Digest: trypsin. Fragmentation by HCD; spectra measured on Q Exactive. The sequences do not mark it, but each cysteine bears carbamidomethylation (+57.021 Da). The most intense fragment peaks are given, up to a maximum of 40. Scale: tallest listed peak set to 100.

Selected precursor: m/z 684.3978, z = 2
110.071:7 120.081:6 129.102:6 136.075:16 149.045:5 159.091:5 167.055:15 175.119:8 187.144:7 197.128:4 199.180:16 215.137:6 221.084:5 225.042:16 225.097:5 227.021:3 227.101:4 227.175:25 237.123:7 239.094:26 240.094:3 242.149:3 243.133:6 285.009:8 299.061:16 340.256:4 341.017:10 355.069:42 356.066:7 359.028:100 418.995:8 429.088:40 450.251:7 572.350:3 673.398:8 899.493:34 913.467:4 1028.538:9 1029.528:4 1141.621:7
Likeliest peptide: LLIEPETAALAAR (0.99)
Formula: C61H106N16O19 | Monoisotopic mass: 1366.7820 Da | Error: -0.7 ppm | Bond coverage: 6 of 12 | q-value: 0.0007 | Observed mass: 1366.781 Da | Stretches of unproven order: P5-E6, A8-A12
Fragment assignments: 175.119 -> y1 +R, 572.350 -> y6, 673.398 -> y7 +T, 899.493 -> y9 +PE, 450.251 -> y9(2+), 1028.538 -> y10 +E, 1141.621 -> y11 +I, 227.175 -> b2 +LL, 340.256 -> b3 +I, 199.180 -> a2